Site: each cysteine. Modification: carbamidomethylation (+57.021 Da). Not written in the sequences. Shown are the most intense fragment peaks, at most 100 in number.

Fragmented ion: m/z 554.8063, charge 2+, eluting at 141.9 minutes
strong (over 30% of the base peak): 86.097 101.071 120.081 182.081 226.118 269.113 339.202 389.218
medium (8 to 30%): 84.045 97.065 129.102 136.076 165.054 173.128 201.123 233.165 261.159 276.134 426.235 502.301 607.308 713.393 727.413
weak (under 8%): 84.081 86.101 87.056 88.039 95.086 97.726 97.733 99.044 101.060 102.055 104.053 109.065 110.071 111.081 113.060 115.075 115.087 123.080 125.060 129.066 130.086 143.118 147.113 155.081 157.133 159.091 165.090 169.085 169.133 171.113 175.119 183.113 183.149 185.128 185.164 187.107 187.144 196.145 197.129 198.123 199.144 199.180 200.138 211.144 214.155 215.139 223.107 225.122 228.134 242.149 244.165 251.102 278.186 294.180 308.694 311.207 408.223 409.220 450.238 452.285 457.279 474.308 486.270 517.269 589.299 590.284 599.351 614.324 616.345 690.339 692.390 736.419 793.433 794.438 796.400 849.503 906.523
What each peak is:
182.081: y1 +Y
269.113: y2 +S
607.308: y5 +PQI
261.159: b2 +LF
389.218: b3 +Q
502.301: b4 +I
599.351: b5 +P
727.413: b6 +Q
251.102: y2-H2O
589.299: y5-H2O
590.284: y5-NH3
233.165: a2
474.308: a4
173.128: int(IS-CO)
183.113: int(IS-H2O)
183.149: int(IP-CO)
198.123: int(PQ-CO)
201.123: int(IS)
211.144: int(IP)
214.155: int(QI-CO)
226.118: int(PQ)
242.149: int(QI)
276.134: int(FQ)
339.202: int(QIP)
426.235: int(PQIS)
452.285: int(IPQI)
486.270: int(FQIP)
84.045: imm. Q-NH3
86.097: imm. L/I
101.071: imm. Q
120.081: imm. F
136.076: imm. Y
Hits:
1. LFQIPQISY, 99%
Modified residues: none
Calculated mass: 1107.5964 Da
Matched intensity: 71%
Bond coverage: 7 of 8
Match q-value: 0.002
Observed mass: 1107.598 Da
Cleavage: one end was not made by the enzyme

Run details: The sample was taken from Mus musculus. The sample: material: whole brain; genotype: wild type (Grb2 fl/fl control). The proteins underwent trypsin digestion. Spectra were recorded on Q Exactive Plus using HCD fragmentation.